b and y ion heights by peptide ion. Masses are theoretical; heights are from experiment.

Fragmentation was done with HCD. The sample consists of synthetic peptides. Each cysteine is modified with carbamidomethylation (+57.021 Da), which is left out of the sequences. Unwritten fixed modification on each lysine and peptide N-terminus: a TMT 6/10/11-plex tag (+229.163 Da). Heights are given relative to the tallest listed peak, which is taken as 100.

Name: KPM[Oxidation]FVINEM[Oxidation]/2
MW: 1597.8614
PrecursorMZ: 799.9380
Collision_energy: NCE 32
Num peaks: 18
166.053 22 y1
295.096 13 y2
409.139 16 y3
489.796 38 b4 2+
522.223 8 y4
539.330 98 b5 2+
587.428 100 b1
595.872 68 b6 2+
621.291 1 y5
652.894 65 b7 2+
717.415 66 b8 2+
831.516 6 b3
978.585 12 b4
1012.448 5 y8
1077.653 25 b5
1190.737 20 b6
1304.780 9 b7
1433.823 2 b8

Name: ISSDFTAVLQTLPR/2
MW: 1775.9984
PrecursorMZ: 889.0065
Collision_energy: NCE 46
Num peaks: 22
175.119 41 y1
272.172 55 y2
343.254 42 b1
385.256 16 y3
430.286 21 b2
486.303 12 y4
517.318 11 b3
614.362 9 y5
632.345 100 b4
727.446 6 y6
779.414 39 b5
826.515 4 y7
880.461 45 b6
897.552 8 y8
951.498 65 b7
998.599 4 y9
1050.567 22 b8
1145.668 20 y10
1163.651 4 b9
1260.695 2 y11
1347.727 3 y12
1434.759 5 y13

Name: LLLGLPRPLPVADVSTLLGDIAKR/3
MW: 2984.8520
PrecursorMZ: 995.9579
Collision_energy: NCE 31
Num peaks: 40
175.119 29 y1
343.254 28 b1
358.753 100 y4 2+
456.338 21 b2
496.845 7 b7 2+
501.319 6 y7 2+
569.422 19 b3
601.913 6 b9 2+
603.414 6 y3
608.385 11 y9 2+
626.444 6 b4
651.901 5 y10 2+
701.435 67 y11 2+
716.498 35 y4
739.528 20 b5
758.948 7 y12 2+
793.006 84 b13 2+
831.525 6 y5
842.540 22 b14 2+
886.056 22 b15 2+
888.546 45 y6
892.528 13 y15 2+
936.580 28 b16 2+
992.682 6 b7
993.122 51 b17 2+
1001.630 27 y7
1049.664 43 b18 2+
1078.174 9 b19 2+
1114.715 9 y8
1124.173 16 y19 2+
1135.688 57 b20 2+
1180.715 9 y20 2+
1192.230 9 b21 2+
1209.226 32 y21 2+
1265.768 21 y22 2+
1302.794 17 y10
1322.310 30 y23 2+
1401.863 27 y11
1406.377 33 b23 2+
1585.004 23 b13

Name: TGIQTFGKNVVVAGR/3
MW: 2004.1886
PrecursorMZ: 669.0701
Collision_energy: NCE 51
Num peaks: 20
175.119 71 y1
232.140 17 y2
303.178 23 y3
331.218 39 b1
388.239 100 b2
402.246 21 y4
501.314 96 y5
629.382 50 b4
638.390 2 y10 2+
646.392 9 b8 2+
688.914 2 y11 2+
703.414 18 b9 2+
714.426 11 y7
730.430 24 b5
752.948 2 b10 2+
877.498 11 b6
934.520 9 b7
1128.705 3 y9
1275.773 2 y10
1376.821 2 y11

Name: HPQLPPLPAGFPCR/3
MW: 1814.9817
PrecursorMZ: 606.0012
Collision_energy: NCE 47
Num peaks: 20
175.119 12 y1
184.118 2 b1 2+
232.645 2 b2 2+
296.674 48 b3 2+
335.150 1 y2
353.216 13 b4 2+
367.229 100 b1
401.742 1 b5 2+
402.695 2 y7 2+
432.202 12 y3
464.282 6 b2
579.271 2 y4
592.340 24 b3
636.292 9 y5
705.424 8 b4
707.329 10 y6
804.382 18 y7
917.466 2 y8
1014.519 4 y9
1111.572 1 y10

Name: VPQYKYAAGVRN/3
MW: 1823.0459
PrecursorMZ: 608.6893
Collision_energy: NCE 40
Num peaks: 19
133.061 4 y1
289.162 3 y2
329.239 100 b1
445.252 3 y4
516.289 7 y5
537.839 22 b5 2+
554.350 9 b3
587.326 9 y6
619.371 11 b6 2+
635.859 6 y9 2+
654.889 8 b7 2+
690.408 11 b8 2+
699.888 4 y10 2+
717.413 6 b4
718.919 17 b9 2+
748.415 67 y11 2+
750.389 9 y7
768.453 5 b10 2+
1495.822 3 y11